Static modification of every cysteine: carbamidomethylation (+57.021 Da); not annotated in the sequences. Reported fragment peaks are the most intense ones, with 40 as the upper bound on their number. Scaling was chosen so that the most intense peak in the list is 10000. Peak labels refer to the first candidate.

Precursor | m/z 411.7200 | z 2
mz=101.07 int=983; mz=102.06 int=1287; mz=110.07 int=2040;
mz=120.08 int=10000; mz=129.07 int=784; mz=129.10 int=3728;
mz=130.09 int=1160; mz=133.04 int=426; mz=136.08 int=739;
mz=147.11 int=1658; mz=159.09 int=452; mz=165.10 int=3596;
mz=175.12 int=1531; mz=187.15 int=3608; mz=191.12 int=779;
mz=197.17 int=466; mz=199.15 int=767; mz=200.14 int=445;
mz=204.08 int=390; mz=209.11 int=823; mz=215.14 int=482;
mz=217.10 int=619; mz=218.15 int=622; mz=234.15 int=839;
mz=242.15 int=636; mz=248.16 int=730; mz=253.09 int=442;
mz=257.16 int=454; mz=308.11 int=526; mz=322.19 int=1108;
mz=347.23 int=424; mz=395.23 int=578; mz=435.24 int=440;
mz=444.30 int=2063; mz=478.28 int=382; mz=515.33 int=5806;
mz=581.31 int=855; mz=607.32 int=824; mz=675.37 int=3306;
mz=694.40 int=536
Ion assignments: 175.12: y(1) +R; 444.30: y(4) +GLV; 515.33: y(5) +A; 675.37: y(6) +C; 308.11: b(2) +FC; 257.16: y(2)-NH3; 101.07: int. AG-CO; 129.07: int. AG; 242.15: int. AGL; 120.08: imm. F; 133.04: imm. C(cam)
Proposed sequence: FCAGLVR
Estimated probability: 98%
Next best: -
Theoretical neutral mass: 821.4218 Da | Error: +4.4 ppm | Intensity explained: 46% | Bond coverage: 4 of 6 | Precursor neutral mass: 821.425 Da

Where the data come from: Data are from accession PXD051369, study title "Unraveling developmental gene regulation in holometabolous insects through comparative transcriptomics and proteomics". The biological source of the sample is Bombyx mori. The sample: material: whole animal; time: egg, freshly laid (white); stage: egg. The peptides result from digestion with trypsin. Spectra were recorded on Orbitrap Exploris 480 using HCD fragmentation.